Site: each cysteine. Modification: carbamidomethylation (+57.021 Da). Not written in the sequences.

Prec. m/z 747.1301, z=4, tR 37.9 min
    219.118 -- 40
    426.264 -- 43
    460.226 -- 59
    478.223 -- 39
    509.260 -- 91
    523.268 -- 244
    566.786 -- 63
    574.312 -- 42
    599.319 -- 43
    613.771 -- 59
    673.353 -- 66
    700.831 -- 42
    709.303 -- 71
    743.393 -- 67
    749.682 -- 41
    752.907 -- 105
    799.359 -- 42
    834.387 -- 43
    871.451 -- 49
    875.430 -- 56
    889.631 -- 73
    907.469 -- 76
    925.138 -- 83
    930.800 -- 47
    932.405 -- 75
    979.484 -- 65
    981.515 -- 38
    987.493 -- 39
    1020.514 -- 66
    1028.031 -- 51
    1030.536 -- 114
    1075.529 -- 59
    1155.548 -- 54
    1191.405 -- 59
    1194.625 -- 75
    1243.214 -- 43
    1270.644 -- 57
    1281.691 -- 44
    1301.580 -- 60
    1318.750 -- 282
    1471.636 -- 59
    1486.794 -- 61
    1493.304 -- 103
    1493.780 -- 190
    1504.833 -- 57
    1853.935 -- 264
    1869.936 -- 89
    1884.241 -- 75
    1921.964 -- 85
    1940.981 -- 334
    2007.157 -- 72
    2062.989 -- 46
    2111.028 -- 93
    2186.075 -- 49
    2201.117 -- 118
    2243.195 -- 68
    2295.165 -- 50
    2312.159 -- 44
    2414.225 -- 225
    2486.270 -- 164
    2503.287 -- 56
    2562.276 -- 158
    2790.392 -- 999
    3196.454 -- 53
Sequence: KHYLM(ox)WGLSSDFWGEKPNLSYIIGK
Probability correct: 85%
Other contenders: KHYLMW(ox)GLSSDFWGEKPNLSYIIGK (prob. 5%)
The doubt is over which residue is modified.
Modified residues: oxidation on M5 | Chemical formula: C141H205N33O37S | Monoisotopic mass: 2984.4895 Da | Precursor mass error: +0.6 ppm | Matched intensity: 26% | Protein match: Complement C3 (C3, P01024) | Residues: 1600-1624 | Protein's organism: Homo sapiens | Observed mass: 2984.491 Da | Residues the ladder does not order: K1-H2, Y3-W6, G7-L8, S10-F12, G14-K25
Fragment assignments for the leading candidate:
ion	m/z
b8++	523.268
b9++	566.786
y13++	752.907
b13++	834.387
b6	875.430
y23+++	907.469
y22-NH3++	1270.644
y12	1318.750
y13-H2O	1486.794
y13	1504.833
y16	1853.935
y17	1940.981

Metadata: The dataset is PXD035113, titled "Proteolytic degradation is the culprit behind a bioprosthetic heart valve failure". The sample was sourced from Homo sapiens. The study asks which factors drive structural valve deterioration of bioprosthetic heart valves fixed with ethylene glycol diglycidyl ether (EGDE) instead of glutaraldehyde. Proteomes of EGDE-treated bioprosthetic valves explanted because of structural valve deterioration were compared with native aortic valves excised for calcific aortic valve disease. Protease: trypsin. Measured on maXis.